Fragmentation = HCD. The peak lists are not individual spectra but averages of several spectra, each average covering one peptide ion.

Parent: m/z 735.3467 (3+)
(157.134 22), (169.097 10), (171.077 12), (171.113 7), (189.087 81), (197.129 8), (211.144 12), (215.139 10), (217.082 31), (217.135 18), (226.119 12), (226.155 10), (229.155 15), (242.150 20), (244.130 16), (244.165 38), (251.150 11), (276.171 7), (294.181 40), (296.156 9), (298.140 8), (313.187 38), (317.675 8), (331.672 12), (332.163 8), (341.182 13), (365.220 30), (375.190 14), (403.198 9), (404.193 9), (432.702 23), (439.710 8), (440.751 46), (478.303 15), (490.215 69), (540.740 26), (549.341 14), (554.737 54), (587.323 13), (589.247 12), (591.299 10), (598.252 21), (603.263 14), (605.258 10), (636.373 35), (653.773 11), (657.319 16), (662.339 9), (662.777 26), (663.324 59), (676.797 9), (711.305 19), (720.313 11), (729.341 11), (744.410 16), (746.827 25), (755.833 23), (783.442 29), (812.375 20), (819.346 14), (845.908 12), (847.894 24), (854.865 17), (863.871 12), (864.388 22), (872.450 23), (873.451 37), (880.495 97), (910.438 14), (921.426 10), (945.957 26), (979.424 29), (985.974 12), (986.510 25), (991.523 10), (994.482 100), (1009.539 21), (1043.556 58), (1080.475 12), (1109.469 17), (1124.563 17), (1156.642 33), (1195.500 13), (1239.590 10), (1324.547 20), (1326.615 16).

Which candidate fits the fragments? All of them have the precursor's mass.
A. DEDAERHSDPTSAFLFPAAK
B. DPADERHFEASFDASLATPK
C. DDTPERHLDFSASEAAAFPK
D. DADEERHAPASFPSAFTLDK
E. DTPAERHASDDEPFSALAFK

E.

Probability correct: 99%
Fragment assignments: 294.181 [y2], 365.220 [y3], 478.303 [y4], 549.341 [y5], 636.373 [y6], 783.442 [y7], 880.495 [y8], 440.751 [y8++], 1009.539 [y9], 1124.563 [y10], 1239.590 [y11], 1326.615 [y12], 845.908 [y15++], 910.438 [y16++], 945.957 [y17++], 994.482 [y18++], 663.324 [y18+++], 217.082 [b2], 404.193 [b7++], 439.710 [b8++], 1080.475 [b10], 540.740 [b10++], 1195.500 [b11], 598.252 [b11++], 1324.547 [b12], 662.777 [b12++], 711.305 [b13++], 863.871 [b16++], 276.171 [y2-H2O], 991.523 [y9-H2O], 985.974 [y18-NH3++], 589.247 [b11-H2O++], 653.773 [b12-H2O++], 819.346 [b15-H2O++], 854.865 [b16-H2O++], 189.087 [a2], 729.341 [parent-H2O+++], 169.097 [PA internal], 298.140 [PAE internal], 332.163 [PFS internal], 403.198 [PFSA internal], 587.323 [PFSALA internal], 591.299 [PAERH internal], 662.339 [PAERHA internal], 864.388 [b16++ isotope]